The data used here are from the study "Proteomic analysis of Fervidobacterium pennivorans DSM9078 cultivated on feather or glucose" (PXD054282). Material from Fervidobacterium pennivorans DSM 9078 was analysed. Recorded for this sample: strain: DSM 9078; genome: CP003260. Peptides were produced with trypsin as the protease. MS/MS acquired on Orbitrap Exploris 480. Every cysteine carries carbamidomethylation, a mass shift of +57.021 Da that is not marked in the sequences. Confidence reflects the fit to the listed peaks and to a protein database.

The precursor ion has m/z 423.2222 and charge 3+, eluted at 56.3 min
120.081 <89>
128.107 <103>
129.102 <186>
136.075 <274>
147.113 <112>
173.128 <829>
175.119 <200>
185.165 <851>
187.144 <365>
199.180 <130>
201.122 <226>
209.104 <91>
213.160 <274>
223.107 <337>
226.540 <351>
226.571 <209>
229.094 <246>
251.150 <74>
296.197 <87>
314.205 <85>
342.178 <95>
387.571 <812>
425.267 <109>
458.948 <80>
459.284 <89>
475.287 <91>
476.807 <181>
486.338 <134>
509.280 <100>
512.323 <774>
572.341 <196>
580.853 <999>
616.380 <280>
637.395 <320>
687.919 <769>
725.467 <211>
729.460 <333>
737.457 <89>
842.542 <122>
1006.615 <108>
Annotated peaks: [(147.113, "y1"), (475.287, "y5"), (509.280, "y10^2"), (129.102, "y1-H2O"), (223.107, "a2"), (136.075, "immonium Y")]
Peptide: SYDDALKALSGK
Assignment confidence: high
Modified residues: none
Mass error: -0.6 ppm
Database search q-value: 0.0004
Protein: PDZ domain-containing protein (Ferpe_0387, H9UAI4)
Location: 604-615
Protein's organism: Fervidobacterium pennivorans